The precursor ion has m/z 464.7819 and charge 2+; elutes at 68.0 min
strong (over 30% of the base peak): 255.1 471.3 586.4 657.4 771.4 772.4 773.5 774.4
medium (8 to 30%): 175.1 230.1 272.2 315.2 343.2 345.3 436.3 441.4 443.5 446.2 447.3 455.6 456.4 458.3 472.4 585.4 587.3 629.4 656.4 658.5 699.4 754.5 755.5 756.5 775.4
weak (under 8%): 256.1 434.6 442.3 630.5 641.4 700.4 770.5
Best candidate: QTLIGQIR
Estimated confidence: secure, 98%
Theoretical neutral mass: 927.5502 Da
Bonds covered: 4 of 7
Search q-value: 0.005
Measured neutral mass: 927.549 Da
Residues the ladder does not order: Q1-T2, I4-Q6
Assignments: 175.1 is y1, 586.4 is y5, 699.4 is y6, 230.1 is b2, 343.2 is b3, 641.4 is b6, 754.5 is b7, 315.2 is a3, 455.6 is precursor-H2O^2+, 587.3 is y5 isotope, 700.4 is y6 isotope

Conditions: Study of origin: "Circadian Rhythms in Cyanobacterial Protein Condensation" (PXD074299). The sample material stems from Synechococcus elongatus PCC 7942 = FACHB-805. The sample: strain: PCC 7942; time: dusk; extract: insoluble pellet fraction. Digested with trypsin. Peptides were fragmented with CID and the spectra were recorded on Orbitrap Fusion Lumos. The fragment scans are low resolution (about ±0.5 m/z).